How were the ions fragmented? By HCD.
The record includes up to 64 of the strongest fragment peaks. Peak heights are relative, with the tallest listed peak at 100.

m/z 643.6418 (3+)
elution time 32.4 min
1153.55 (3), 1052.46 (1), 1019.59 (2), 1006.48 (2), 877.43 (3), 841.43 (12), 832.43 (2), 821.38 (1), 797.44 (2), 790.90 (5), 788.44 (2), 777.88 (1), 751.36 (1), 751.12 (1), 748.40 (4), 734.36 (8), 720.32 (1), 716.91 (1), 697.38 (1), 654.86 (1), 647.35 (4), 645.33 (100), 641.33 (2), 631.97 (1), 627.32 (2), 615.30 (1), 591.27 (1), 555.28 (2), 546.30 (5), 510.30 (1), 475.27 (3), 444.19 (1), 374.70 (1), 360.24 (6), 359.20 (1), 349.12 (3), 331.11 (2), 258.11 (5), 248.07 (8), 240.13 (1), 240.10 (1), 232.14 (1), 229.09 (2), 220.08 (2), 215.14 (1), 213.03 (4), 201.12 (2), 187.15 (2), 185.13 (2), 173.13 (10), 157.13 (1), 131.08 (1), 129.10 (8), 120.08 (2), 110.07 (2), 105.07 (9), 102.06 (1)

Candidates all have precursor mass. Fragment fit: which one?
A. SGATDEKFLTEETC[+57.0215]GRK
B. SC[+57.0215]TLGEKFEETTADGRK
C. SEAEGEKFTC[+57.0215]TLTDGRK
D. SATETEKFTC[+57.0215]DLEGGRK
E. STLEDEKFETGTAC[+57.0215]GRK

Option B.

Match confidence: 99%
Peaks accounted for:
102.06	imm. E
120.08	imm. F
129.10	y1-H2O+
220.08	a2+
248.07	b2+
331.11	b3-H2O+
349.12	b3+
360.24	y3+
374.70	y7++
444.19	b4-H2O+
475.27	y4+
546.30	y5+
641.33	y11++
647.35	y6+
734.36	y13++
748.40	y7+
790.90	y14++
832.43	y15-H2O++
841.43	y15++
877.43	y8+
1006.48	y9+
1153.55	y10+